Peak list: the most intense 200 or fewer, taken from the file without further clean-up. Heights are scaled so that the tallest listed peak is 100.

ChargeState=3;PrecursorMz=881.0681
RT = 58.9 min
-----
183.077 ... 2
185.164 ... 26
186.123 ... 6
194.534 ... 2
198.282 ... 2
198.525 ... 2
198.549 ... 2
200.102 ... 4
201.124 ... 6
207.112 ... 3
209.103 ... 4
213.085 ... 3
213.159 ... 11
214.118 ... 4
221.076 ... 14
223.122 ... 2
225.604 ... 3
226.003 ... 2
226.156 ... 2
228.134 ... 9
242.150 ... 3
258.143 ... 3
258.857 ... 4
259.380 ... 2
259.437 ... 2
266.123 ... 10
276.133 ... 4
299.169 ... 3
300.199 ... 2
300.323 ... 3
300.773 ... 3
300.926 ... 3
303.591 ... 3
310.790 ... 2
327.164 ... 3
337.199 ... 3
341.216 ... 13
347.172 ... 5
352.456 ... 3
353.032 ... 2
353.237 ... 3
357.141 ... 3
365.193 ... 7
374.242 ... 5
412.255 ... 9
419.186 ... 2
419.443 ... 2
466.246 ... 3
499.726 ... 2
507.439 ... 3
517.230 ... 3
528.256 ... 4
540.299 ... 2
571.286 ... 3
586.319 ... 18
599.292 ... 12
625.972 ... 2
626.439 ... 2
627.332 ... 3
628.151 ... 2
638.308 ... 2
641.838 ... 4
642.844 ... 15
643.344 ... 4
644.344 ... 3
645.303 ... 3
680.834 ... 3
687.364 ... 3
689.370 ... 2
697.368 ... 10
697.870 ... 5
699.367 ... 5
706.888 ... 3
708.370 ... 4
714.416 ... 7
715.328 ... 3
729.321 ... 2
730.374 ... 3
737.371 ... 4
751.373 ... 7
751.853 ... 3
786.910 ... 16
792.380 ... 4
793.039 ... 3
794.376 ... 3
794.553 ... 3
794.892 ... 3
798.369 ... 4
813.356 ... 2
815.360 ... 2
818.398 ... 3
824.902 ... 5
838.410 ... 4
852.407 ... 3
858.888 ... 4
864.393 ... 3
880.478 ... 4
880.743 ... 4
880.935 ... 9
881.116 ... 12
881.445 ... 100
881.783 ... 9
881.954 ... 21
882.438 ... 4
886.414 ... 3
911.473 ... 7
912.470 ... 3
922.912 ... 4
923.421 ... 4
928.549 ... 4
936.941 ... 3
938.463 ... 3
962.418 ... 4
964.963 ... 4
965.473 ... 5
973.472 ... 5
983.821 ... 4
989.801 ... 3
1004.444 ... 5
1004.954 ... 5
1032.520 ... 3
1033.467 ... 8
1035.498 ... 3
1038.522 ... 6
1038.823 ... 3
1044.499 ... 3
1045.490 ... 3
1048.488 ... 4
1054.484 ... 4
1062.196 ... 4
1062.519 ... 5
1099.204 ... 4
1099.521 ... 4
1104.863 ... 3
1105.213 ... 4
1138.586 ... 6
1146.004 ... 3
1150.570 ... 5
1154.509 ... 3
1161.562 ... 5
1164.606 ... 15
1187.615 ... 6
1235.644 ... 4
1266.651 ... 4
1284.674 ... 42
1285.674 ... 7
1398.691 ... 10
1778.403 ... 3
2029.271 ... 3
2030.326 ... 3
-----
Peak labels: 221.076: y2 | 517.230: b9 2+ | 645.303: b5 | 715.328: b13 2+ | 794.376: b15 2+ | 815.360: b7-H2O | 858.888: b16 2+ | 922.912: b17 2+ | 923.421: b17 2+ iso1 | 962.418: b8 | 1004.444: b18 2+ | 1004.954: b18 2+ iso1 | 1033.467: b9 | 1054.484: y9 | 1146.004: b21-NH3 2+ | 1154.509: b21 2+
Best candidate: HKDTYSTEAPLGEGTEQYVNSISD
Posterior probability: 0.90
Mods: none
Elemental formula: C112H169N29O45
Bond coverage: 10 of 23
Protein: Sentrin-specific protease 6 (SENP6, Q9GZR1)
Position in protein: 1089-1112
Taxon: Homo sapiens
Precursor neutral mass: 2640.182 Da
Order taken from the database: H1-Y5, S6-E8, P10-E13, G14-T15, V19-S21, S23-D24

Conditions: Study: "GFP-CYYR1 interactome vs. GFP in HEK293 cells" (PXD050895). Source organism: Homo sapiens. Experimental condition: strain: HEK293; material: cell lysate; extract: GFP-Trap affinity pull-down. The sample was digested using trypsin. Measured on Q Exactive HF-X (HCD).